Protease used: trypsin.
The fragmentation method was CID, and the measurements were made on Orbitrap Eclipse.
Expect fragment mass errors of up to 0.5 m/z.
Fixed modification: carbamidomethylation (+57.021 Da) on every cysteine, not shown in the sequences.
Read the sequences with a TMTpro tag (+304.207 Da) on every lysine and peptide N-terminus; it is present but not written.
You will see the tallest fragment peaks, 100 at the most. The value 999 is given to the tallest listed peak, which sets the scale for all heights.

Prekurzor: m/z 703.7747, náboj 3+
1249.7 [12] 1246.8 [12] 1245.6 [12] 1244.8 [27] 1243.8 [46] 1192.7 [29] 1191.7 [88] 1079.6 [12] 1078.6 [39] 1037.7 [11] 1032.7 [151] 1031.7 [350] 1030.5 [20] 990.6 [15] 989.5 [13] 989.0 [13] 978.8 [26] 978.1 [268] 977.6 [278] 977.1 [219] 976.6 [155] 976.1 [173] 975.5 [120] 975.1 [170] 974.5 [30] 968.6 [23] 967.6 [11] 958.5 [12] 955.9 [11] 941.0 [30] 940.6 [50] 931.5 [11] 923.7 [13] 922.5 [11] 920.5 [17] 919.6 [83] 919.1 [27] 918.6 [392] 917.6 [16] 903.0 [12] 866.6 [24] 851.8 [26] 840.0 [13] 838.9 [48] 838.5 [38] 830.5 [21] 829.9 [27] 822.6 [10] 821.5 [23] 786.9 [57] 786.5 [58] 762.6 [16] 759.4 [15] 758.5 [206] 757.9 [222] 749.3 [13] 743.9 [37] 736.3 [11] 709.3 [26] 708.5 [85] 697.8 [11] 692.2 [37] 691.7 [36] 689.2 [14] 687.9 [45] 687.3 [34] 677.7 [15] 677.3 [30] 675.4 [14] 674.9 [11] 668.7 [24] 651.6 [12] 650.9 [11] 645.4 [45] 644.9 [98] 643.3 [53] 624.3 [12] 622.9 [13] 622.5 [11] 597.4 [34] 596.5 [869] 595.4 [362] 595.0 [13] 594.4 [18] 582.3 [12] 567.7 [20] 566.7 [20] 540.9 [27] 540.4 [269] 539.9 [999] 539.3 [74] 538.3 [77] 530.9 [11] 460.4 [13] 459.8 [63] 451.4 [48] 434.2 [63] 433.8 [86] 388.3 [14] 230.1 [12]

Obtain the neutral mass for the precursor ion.
With 1.00728 as the proton mass, (m/z − 1.00728) × 3 = 2108.302 Da.

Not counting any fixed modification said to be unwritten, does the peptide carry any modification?
The answer is no.

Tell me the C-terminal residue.
Lysine (K)

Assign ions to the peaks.
539.9: b(4)++; 596.5: b(5)++; 918.6: y(6)+; 595.4: y(3)+; 1031.7: y(7)+; 757.9: b(8)++; 1032.7: y(7)+ 13C; 644.9: b(6)++; 1191.7: b(5)+; 433.8: b(2)++; 708.5: y(4)+; 538.3: y(2)+; 459.8: y(6)++; 786.5: b(9)++; 451.4: y(1)+; 1243.8: y(9)+; 1078.6: b(4)+; 1192.7: b(5)+ 13C; 1244.8: y(9)+ 13C; 866.6: b(2)+; 821.5: y(5)+; 1079.6: b(4)+ 13C; 822.6: y(5)+ 13C

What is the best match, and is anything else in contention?
EKPDIPLIGSK
Confidence: confident